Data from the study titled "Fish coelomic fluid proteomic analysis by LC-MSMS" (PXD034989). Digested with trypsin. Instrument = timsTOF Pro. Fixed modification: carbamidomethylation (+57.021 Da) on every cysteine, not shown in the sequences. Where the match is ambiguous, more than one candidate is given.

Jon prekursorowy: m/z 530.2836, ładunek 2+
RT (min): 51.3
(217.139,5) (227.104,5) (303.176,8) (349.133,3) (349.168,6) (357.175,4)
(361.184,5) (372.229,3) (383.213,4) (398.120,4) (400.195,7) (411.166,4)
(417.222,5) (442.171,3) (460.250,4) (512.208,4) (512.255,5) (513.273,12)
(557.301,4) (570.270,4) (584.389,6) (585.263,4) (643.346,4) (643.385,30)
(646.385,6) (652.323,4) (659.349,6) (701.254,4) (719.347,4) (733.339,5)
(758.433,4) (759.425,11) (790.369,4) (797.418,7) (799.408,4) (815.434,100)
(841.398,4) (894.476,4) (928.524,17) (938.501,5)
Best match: MIGDLLNQR
Estimated probability: 0.98
Mods: none
Elemental formula: C44H78N14O14S
Theoretical neutral mass: 1058.5543 Da
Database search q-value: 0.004
Precursor neutral mass: 1058.553 Da
Order not shown by the fragments: G3-D4, Q8-R9
Peak annotations: 815.434 y7+; 643.385 y5+; 928.524 y8+; 513.273 y4-NH3+; 303.176 y2+; 400.195 y3-NH3+; 797.418 y7-H2O+; 217.139 a2+; 417.222 y3+; 512.255 b5-H2O+; 643.346 b6+